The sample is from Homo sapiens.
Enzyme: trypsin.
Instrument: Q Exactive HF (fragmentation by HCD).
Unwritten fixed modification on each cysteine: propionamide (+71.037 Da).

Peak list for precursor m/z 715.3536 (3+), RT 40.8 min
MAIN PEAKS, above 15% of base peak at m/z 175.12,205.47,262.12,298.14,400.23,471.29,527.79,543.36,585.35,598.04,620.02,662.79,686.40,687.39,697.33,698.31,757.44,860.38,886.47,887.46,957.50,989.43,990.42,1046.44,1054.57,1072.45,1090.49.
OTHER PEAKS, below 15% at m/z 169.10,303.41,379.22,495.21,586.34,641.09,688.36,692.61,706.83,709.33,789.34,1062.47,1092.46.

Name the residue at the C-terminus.
Arginine (R)

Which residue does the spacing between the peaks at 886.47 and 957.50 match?
The gap is 71.03, which matches alanine (A), residue mass 71.04.

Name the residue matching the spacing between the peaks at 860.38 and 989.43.
It works out to 129.05, which fits glutamate (E) (residue mass 129.04).

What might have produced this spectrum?
SLCREEAETPAEATGKPQR
Match probability: 0.99

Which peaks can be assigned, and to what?
int(PA) 169.10, y1 175.12, y7^2 379.22, y3 400.23, b8^2 495.21, y10^2 527.79, y5 585.35, y6 686.40, y7 757.44, b7 860.38, y8 886.47, y9 957.50, b8 989.43, y10 1054.57, b9-H2O 1072.45, b9 1090.49

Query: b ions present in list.
b7, b8 and b9.

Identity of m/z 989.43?
m/z 989.43 is due to b8, that is, the first 8 residues (SLCREEAE), charge 1+.

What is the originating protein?
Protein KRI1 homolog (KRI1, Q8N9T8), residues 589 to 607.

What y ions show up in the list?
y1, y3, y5, y6, y7, y8, y9 and y10.